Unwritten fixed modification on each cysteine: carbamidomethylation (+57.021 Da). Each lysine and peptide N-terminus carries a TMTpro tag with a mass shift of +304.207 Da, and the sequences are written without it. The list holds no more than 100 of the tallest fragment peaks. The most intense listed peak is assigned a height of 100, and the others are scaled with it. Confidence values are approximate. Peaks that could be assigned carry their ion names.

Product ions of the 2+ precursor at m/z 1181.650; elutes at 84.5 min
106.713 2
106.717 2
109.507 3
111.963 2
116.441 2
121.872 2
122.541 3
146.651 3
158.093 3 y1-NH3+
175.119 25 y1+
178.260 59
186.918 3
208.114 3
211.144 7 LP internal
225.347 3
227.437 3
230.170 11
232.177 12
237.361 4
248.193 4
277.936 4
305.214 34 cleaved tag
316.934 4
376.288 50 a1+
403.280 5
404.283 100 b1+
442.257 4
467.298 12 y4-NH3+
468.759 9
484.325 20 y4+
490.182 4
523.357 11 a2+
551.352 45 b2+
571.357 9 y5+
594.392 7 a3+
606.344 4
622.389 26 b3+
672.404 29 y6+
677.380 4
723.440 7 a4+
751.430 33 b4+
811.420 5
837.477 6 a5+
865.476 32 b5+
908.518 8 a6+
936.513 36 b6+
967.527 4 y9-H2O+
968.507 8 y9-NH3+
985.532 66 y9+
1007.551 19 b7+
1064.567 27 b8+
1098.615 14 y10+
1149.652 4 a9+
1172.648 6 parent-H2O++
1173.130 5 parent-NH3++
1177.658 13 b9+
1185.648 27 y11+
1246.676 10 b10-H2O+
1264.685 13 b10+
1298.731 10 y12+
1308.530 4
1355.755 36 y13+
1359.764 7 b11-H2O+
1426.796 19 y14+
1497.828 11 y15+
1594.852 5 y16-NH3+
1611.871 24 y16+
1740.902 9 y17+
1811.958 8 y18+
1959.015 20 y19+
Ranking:
1. VFAENAAGLSLPSETSPLVR 99%
Theoretical neutral mass: 2361.2865 Da | Intensity explained: 84% | Bond coverage: 15 of 19 | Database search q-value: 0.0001 | Protein's organism: Mus musculus | Measured neutral mass: 2361.285 Da

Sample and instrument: The sample derives from Mus musculus. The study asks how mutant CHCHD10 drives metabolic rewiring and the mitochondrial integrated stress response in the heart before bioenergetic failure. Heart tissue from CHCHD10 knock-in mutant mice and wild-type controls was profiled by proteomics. Conditions of this sample: material: heart. Protease used: trypsin. MS/MS on Orbitrap Fusion Lumos, fragmentation by HCD.